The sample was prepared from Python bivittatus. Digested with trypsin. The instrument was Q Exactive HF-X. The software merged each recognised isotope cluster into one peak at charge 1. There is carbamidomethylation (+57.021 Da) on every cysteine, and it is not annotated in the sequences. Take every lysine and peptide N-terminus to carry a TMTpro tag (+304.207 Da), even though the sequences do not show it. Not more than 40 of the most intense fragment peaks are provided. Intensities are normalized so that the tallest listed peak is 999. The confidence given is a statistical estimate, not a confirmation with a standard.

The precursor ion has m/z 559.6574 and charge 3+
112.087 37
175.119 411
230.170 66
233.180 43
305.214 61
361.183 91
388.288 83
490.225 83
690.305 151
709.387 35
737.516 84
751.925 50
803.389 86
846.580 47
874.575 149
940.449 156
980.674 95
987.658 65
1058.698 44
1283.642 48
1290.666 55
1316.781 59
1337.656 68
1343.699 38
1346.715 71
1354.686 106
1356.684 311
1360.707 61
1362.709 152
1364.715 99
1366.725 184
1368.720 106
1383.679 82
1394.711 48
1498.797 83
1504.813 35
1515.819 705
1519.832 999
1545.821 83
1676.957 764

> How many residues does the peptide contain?
Residue count: 9.

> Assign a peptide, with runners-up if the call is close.
KHIAEEADR
Estimated confidence: very strong, 99%

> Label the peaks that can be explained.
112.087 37 imm. R-NH3
175.119 411 y1
230.170 66 unassigned
233.180 43 unassigned
305.214 61 intact tag
361.183 91 y3
388.288 83 unassigned
490.225 83 y4
690.305 151 y6
709.387 35 unassigned
737.516 84 b1
751.925 50 b8++
803.389 86 y7
846.580 47 a2
874.575 149 b2
940.449 156 y8
980.674 95 unassigned
987.658 65 b3
1058.698 44 b4
1283.642 48 unassigned
1290.666 55 unassigned
1316.781 59 b6
1337.656 68 unassigned
1343.699 38 unassigned
1346.715 71 unassigned
1354.686 106 unassigned
1356.684 311 unassigned
1360.707 61 unassigned
1362.709 152 unassigned
1364.715 99 unassigned
1366.725 184 unassigned
1368.720 106 unassigned
1383.679 82 unassigned
1394.711 48 unassigned
1498.797 83 unassigned
1504.813 35 unassigned
1515.819 705 unassigned
1519.832 999 unassigned
1545.821 83 unassigned
1676.957 764 p

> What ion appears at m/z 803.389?
m/z 803.389 = y7; the last 7 residues (IAEEADR), charge 1+.